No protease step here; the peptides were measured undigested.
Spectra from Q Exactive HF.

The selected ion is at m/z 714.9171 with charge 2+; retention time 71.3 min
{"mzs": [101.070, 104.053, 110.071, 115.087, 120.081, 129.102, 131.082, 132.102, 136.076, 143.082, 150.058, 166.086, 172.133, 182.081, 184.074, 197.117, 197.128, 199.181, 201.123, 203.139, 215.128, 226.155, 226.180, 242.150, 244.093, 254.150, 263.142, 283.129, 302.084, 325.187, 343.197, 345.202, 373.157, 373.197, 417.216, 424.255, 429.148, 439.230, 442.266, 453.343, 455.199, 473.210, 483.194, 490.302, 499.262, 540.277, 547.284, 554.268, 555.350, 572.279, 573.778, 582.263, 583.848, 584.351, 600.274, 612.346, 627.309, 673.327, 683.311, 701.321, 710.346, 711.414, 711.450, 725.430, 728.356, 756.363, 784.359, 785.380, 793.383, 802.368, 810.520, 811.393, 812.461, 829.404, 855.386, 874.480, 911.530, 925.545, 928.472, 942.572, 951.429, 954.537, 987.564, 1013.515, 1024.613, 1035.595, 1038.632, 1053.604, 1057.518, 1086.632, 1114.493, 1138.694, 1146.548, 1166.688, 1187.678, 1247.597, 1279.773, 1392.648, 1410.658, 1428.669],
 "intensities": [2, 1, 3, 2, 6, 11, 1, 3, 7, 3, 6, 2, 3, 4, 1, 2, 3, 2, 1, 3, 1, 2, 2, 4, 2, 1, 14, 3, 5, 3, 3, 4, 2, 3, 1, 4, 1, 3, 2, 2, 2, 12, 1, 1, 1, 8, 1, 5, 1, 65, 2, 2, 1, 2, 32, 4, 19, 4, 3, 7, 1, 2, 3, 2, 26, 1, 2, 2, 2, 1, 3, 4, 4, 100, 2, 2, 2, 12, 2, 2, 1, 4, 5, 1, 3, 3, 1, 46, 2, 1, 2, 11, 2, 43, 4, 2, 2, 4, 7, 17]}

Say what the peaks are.
150.058 y1; 263.142 y2; 874.480 y7; 987.564 y8; 1086.632 y9; 1187.678 y10; 143.082 b2; 242.150 b3; 343.197 b4; 442.266 b5; 555.350 b6; 711.450 b7; 810.520 b8; 925.545 b9; 1053.604 b10; 1166.688 b11; 583.848 b11²⁺; 1279.773 b12; 325.187 b4-H2O; 424.255 b5-H2O; 1035.595 b10-H2O; 115.087 a2; 1138.694 a11; 499.262 internal RVDQ; 101.070 Imm-Q; 104.053 Imm-M

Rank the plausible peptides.
1. AAVTVLRVDQIIM (confidence 0.99)

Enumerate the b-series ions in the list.
b2, b3, b4, b5, b6, b7, b8, b9, b10, b11 and b12.